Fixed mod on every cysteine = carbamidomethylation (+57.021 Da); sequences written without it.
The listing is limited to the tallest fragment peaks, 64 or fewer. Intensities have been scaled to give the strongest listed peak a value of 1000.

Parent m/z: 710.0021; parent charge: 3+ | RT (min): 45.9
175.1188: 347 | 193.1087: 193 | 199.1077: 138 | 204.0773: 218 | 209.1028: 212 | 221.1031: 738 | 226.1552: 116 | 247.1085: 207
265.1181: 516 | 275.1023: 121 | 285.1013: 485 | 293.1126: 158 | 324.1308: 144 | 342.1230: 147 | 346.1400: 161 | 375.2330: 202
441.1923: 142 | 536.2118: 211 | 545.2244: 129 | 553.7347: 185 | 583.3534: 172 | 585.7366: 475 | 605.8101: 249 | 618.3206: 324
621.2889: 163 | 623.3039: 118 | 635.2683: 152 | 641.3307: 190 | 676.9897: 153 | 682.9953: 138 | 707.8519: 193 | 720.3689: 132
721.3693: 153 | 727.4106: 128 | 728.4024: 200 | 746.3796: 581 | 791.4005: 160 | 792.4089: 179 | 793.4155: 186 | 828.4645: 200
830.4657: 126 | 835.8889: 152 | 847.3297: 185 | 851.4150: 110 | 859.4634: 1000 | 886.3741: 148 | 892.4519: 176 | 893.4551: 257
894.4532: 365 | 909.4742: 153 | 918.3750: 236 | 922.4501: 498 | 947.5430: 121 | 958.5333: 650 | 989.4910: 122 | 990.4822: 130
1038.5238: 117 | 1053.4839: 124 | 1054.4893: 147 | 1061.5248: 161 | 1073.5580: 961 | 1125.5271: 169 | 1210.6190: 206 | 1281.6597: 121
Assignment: M[Oxidation]HGVQYDAHDVLQNESLR (99%)
PTMs: oxidation on M1
Chemical formula: C89H138N28O31S
Cleavages seen: 12 of 17
Observed mass: 2126.984 Da
Order taken from the database: M1-H2, Q5-D7, N14-E15, S16-L17
Ions assigned:
y1: 175.1188
internal AH: 209.1028
b2-CH4SO: 221.1031
b2: 285.1013
internal DAH: 324.1308
b3: 342.1230
y3: 375.2330
b4: 441.1923
b10++: 585.7366
y10++: 605.8101
y5: 618.3206
b11++: 635.2683
y11++: 641.3307
y6: 746.3796
y14-NH3++: 835.8889
y7: 859.4634
b8: 918.3750
y16++: 922.4501
y8: 958.5333
y9: 1073.5580
y10: 1210.6190
y11: 1281.6597

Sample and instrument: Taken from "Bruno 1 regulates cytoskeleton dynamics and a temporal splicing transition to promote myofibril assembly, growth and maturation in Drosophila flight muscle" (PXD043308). Taxon: Drosophila melanogaster. The study examines how the CELF family RNA-binding protein Bruno 1 (Bru1) controls myofibril assembly, growth and maturation and a developmental splicing transition in Drosophila indirect flight muscle. Whole-proteome label-free mass spectrometry compared control (w1118) and bru1 mutant (bru1M2) flight muscle at 72 h after puparium formation and in 1-day adults, with 4 biological replicates per genotype, alongside mRNA-Seq. Sample details: material: flight muscle. Digestion enzyme: trypsin. Mass spectrometer: Q Exactive HF. Fragmentation method: HCD.